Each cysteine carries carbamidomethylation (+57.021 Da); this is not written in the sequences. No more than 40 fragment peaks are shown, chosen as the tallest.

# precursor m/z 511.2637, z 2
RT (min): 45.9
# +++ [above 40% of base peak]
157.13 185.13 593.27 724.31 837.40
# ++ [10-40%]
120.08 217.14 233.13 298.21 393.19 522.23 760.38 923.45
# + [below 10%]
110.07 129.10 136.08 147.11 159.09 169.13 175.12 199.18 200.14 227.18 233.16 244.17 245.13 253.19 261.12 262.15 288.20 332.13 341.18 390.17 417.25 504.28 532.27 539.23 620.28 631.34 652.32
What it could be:
1) ALLMAEMSR [99%]
Precursor mass error: +3.2 ppm | Explained intensity: 72% | Cleavages seen: 7 of 8 | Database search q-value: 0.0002 | Precursor neutral mass: 1020.513 Da
Peak identities:
  724.31 y(6)
  593.27 y(5)
  837.40 y(7)
  185.13 b(2)
  157.13 a(2)
  298.21 b(3)
  217.14 int. LM-CO
  522.23 y(4)
  393.19 y(3)
  245.13 int. LM
  175.12 y(1)
  199.18 int. LL-CO
  227.18 int. LL
  332.13 int. MAE
  262.15 y(2)

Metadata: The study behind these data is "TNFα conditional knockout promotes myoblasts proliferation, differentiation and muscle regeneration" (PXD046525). The sample was taken from Mus musculus. Nuclear/cytoplasmic protein kit extraction, sonication, acetone precipitation, trypsin digestion, DTT/IAA; nanoLC (EASY-nLC 1200, 25 cm C18, 90 min gradient) on Orbitrap Exploris 480 with FAIMS (-45/-65 V), DDA top-25 HCD. Sample details: material: primary myoblasts; genotype: floxed control (Tnf flox); time: 2 days differentiation; extract: cytoplasmic protein fraction. Enzymatic digestion was performed using trypsin. Note that the data were acquired on Orbitrap Exploris 480 with HCD fragmentation.